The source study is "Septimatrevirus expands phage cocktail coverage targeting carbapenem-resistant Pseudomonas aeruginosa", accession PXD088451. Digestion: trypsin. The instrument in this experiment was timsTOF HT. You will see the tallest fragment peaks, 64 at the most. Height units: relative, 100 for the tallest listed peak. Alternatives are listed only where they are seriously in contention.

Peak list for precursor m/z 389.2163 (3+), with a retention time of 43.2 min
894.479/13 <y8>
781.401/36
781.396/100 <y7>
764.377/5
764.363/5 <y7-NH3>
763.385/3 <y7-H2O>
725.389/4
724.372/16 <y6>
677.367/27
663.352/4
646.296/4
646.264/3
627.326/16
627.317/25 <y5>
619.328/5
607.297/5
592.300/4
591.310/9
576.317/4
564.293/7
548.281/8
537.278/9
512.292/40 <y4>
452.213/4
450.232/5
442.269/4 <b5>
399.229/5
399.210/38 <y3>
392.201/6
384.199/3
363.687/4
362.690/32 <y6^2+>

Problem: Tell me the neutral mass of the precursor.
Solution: 1164.627 Da. Working: subtract the proton mass 1.00728 from the m/z, then multiply by 3.

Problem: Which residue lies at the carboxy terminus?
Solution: R (arginine).

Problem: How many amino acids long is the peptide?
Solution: The peptide has 11 residues.

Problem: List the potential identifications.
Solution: TAVIGPDLSHR
Posterior probability: 0.99
Also possible: none in contention

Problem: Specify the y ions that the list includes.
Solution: y3, y4, y5, y6, y7 and y8.

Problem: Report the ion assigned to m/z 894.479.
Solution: m/z 894.479 is assigned as y8, that is, the last 8 residues (IGPDLSHR), charge 1+.